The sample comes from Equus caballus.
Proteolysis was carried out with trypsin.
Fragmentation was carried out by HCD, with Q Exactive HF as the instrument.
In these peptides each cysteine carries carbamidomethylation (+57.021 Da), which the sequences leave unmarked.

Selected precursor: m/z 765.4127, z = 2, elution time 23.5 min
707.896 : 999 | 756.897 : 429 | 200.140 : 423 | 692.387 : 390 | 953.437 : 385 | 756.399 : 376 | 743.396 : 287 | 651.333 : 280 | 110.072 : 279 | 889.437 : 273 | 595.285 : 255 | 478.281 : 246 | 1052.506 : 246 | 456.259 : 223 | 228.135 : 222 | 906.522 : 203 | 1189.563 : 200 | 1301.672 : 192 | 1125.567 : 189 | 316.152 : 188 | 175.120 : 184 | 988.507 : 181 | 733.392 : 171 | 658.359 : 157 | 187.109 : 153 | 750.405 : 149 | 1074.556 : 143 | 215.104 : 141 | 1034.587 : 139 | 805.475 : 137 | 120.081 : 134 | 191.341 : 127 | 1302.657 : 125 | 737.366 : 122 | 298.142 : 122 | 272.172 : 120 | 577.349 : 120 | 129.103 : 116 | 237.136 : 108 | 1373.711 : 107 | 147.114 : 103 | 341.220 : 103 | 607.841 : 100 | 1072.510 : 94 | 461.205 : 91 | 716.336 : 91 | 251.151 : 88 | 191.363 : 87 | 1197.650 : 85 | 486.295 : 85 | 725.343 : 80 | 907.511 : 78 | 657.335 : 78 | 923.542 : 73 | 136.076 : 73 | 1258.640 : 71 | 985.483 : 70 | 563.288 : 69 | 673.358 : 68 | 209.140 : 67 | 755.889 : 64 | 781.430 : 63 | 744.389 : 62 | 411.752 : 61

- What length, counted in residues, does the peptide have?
  Peptide length = 13 residues.

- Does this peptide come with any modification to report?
  Modifications to report: none.

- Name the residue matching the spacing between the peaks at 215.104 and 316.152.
  Gap: 101.048 | Match: threonine (T) | Residue mass: 101.048

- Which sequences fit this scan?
  DVTYQTLPRPSPR (prob. 0.99)

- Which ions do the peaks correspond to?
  {"136.08": "imm Y", "175.12": "y1", "187.11": "a2", "215.10": "b2", "272.17": "y2", "298.14": "b3-H2O", "316.15": "b3", "411.75": "y7²⁺", "456.26": "y4", "461.21": "b4-H2O", "607.84": "y10²⁺", "658.36": "y11²⁺", "692.39": "y6-NH3", "707.90": "y12²⁺", "756.40": "precursor-H2O²⁺", "756.90": "precursor-NH3²⁺", "805.48": "y7-NH3", "906.52": "y8-NH3", "923.54": "y8", "1034.59": "y9-NH3", "1074.56": "b9", "1197.65": "y10-NH3", "1258.64": "b11"}
Probable co-eluting peptide: NLLHVTDTGVGM[Oxidation]TR [z=2] - b2 228.14, b3 341.22, b4 478.28, b5 577.35, y7 737.37, y9 953.44, y10 1052.51, y11 1189.56, y12 1302.66